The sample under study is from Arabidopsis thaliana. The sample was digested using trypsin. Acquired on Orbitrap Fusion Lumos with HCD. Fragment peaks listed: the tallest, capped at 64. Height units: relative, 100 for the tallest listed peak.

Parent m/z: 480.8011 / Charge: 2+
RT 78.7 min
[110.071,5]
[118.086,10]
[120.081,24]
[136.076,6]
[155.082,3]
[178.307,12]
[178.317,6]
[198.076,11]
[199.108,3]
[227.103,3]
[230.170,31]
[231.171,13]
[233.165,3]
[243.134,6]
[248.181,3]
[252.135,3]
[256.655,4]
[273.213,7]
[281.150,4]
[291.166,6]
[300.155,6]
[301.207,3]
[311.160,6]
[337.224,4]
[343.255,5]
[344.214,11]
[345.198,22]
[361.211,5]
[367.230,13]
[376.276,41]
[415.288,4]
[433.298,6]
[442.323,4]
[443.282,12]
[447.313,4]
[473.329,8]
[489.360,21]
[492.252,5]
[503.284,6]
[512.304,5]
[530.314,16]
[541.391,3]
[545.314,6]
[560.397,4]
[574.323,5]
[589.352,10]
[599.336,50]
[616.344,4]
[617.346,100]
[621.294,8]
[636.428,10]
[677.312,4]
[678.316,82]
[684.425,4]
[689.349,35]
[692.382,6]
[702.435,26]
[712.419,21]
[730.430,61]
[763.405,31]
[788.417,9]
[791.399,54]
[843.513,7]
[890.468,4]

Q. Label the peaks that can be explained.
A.
118.086  y1
231.171  y2
344.214  b1
443.282  b2
530.314  b3
617.346  b4
730.430  b5
843.513  b6
512.304  b3-H2O
599.336  b4-H2O
712.419  b5-H2O
415.288  a2
589.352  a4
702.435  a5
230.170  intact tag

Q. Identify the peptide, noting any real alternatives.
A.
* [TMT6plex]-NVSSLLV: confident, 98%

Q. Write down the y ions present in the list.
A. y1 and y2.